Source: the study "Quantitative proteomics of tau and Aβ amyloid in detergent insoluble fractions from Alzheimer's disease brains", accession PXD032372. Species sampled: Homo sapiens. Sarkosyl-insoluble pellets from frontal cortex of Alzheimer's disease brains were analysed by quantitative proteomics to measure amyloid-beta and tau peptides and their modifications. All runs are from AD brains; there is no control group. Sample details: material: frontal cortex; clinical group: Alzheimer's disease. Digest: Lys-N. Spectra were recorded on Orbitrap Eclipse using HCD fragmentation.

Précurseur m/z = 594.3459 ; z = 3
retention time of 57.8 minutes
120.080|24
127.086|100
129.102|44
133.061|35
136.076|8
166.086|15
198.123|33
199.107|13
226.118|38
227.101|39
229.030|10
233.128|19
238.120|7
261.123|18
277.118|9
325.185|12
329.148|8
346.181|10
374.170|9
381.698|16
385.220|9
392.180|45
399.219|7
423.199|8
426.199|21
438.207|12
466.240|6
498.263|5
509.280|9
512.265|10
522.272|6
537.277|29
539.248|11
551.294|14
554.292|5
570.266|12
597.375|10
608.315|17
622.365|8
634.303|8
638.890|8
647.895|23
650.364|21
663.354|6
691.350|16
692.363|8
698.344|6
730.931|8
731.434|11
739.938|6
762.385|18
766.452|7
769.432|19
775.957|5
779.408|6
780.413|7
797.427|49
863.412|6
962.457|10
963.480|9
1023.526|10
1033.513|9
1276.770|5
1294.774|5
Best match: KLQPTRAALTLTPSAVN
Reliability: probable
Mods: none
Explained intensity: 12%
Bond coverage: 4 of 16
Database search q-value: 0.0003
Observed mass: 1780.016 Da
Fragment matches: 133.061: y1, 597.375: b11^2, 638.890: b12-H2O^2, 647.895: b12^2, 730.931: b14-H2O^2, 731.434: b14-H2O^2 M+1, 739.938: b14^2, 766.452: b15-H2O^2, 1276.770: b12-H2O, 1294.774: b12